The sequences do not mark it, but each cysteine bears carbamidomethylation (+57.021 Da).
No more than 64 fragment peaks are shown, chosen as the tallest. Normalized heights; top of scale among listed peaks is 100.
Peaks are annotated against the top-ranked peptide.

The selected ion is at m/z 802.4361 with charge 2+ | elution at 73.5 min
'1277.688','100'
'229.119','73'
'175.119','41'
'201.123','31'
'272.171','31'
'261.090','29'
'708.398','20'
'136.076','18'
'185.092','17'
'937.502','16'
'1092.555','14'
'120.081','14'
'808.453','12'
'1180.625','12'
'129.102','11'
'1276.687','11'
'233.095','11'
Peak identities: 175.119 y1, 272.171 y2, 708.398 y5, 1276.687 y11, 229.119 b2, 201.123 a2, 185.092 int. PS
Sequences that fit:
#1 IDVPSGVEVHWLPR (0.90)
Theoretical neutral mass: 1602.8518 Da; Precursor mass error: +3.6 ppm; Explained intensity: 48%; Bond coverage: 5 of 13; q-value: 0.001

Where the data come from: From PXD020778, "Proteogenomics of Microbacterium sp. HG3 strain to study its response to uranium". Derived from Microbacterium sp. The protease here was trypsin. Data were collected on Q Exactive HF.